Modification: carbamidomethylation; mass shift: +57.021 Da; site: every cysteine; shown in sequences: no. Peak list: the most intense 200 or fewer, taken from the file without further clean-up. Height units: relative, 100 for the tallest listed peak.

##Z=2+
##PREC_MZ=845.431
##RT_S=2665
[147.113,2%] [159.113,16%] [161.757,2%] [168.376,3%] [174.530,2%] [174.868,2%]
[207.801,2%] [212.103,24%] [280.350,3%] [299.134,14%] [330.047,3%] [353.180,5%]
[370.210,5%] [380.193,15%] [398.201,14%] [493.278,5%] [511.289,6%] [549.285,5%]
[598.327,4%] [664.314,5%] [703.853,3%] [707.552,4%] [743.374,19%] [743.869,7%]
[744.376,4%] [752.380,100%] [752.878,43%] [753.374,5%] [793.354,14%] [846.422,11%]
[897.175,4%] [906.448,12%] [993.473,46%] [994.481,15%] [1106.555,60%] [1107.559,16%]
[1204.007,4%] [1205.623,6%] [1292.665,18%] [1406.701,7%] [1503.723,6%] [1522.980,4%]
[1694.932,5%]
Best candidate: SVPNSVLSLEDSESVK, 0.99
Elemental formula: C71H120N18O29 | Explained intensity: 85% | Bonds covered: 11 of 15 | Neutral mass: 1688.847 Da | Residues the ladder does not order: S1-V2, S12-V15
Peak annotations:
y1 147.11
a2 159.11
internal PN 212.10
internal PNS 299.13
a4 370.21
b4-H2O 380.19
b4 398.20
internal PNSVL 511.29
y5 549.29
y6 664.31
y13 2+ 703.85
y14-H2O 2+ 743.37
y14 2+ 752.38
y14 2+ iso1 752.88
y14 2+ iso2 753.37
y7 793.35
y8 906.45
y9 993.47
y9 iso1 994.48
y10 1106.56
y10 iso1 1107.56
y11 1205.62
y12 1292.67
y13 1406.70

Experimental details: The sample is from Homo sapiens. Spectra were acquired by HCD fragmentation.